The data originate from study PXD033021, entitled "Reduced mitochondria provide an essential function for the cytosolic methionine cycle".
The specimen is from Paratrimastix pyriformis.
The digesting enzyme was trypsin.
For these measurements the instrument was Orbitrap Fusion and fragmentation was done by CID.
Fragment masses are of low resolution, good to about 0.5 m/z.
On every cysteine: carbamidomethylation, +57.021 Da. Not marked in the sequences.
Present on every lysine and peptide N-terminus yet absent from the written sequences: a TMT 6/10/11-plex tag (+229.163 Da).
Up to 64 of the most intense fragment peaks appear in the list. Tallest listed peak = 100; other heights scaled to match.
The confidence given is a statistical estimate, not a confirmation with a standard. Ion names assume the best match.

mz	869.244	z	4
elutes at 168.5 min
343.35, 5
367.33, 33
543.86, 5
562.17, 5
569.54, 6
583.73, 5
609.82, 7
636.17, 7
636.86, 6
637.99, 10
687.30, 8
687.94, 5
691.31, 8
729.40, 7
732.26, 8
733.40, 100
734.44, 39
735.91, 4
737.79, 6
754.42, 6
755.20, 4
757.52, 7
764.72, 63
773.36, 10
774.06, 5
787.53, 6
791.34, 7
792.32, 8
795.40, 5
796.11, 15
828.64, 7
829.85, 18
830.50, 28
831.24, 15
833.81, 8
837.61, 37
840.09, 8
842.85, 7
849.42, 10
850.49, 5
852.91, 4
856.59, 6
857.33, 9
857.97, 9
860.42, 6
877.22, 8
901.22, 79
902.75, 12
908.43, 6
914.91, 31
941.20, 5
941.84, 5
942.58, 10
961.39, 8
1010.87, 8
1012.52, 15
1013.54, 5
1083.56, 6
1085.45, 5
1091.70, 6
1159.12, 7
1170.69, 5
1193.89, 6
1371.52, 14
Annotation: y3+ at 636.17 | y4+ at 733.40 | y4++ at 367.33 | y11++ at 757.52 | y12++ at 837.61 | y14++ at 908.43 | b1+ at 343.35 | b6+ at 792.32 | b7+ at 849.42 | b12++ at 637.99 | b15++ at 773.36 | b16++ at 830.50 | b18++ at 901.22 | b26++ at 1371.52 | b7-H2O+ at 831.24 | b15-H2O++ at 764.72 | y4+ 13C at 734.44 | b7+ 13C at 850.49
Match: LPPALAGPSAIGVTALAACPQEALELPPYK, highly likely
PTMs: only the fixed ones; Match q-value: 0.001; Observed mass: 3472.947 Da; Order not fixed by the main ion series: P2-A6, P8-G12, V13-A15, P20-L26, P28-K30